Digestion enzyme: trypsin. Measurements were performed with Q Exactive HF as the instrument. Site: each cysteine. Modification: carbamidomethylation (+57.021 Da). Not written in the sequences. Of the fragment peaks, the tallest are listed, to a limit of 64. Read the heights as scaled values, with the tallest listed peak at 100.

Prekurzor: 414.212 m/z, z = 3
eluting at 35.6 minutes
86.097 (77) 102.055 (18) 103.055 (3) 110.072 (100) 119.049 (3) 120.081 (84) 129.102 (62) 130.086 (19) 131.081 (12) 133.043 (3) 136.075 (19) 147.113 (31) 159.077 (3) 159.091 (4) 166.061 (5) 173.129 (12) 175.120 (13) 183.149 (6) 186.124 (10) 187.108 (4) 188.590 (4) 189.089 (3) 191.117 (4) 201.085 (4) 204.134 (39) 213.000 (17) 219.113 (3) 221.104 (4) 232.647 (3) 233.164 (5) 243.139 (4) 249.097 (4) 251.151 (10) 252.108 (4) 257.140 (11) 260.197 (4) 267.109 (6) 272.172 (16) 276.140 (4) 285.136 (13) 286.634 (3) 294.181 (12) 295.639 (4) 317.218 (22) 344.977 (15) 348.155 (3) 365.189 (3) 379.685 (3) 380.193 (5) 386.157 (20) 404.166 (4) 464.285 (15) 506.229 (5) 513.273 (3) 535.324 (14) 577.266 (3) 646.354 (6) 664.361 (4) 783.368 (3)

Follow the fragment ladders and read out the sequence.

Given a precursor m/z of 414.212 and a charge of 3+, the neutral mass equals 1239.614 Da.

Beginning at water plus a proton (19.018), read the y ions from the C-terminus:
y1 147.113: +128.095 = K
y2 204.134: +57.021 = G
y3 317.218: +113.084 = L/I
y4 464.285: +147.067 = F
y5 535.324: +71.039 = A
y6 664.361: +129.037 = E
Interval from the last y ion to the full peptide (MH+): 576.26 = a gap, left open

From a start of one proton (1.007), the b ions read from the N-terminal end:
b2 276.140: +275.133 = maybe F + Q, or K + M(+15.99); order not shown
b4 506.229: +230.089 = maybe E + T, or M + V; order not shown
b5 577.266: +71.037 = A

Partial sequence: <gap 275.133><gap 230.089>AEAFLGK. Mass does not tell L from I, so L stands for either.

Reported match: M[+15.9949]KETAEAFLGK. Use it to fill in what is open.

The gap of 275.133 is M[+15.9949]K, calculated 275.130.
The gap of 230.089 is ET, calculated 230.090.
Calculated mass 1239.617 Da; observed 1239.614 Da.

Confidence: almost certain
Peak assignments:
* 120.08 = Imm-F
* 86.10 = Imm-L/I
* 129.10 = y1-H2O
* 204.13 = y2
* 147.11 = y1
* 317.22 = y3
* 130.09 = y1-NH3
* 102.06 = Imm-E
* 464.29 = y4
* 535.32 = y5
* 186.12 = y2-H2O
* 646.35 = y6-H2O
* 506.23 = b4
* 276.14 = b2
* 187.11 = y2-NH3
* 664.36 = y6
* 191.12 = int AF-CO
* 201.09 = int AE
* 577.27 = b5
* 348.16 = int EAF
* 232.65 = y4 2+
* 219.11 = int AF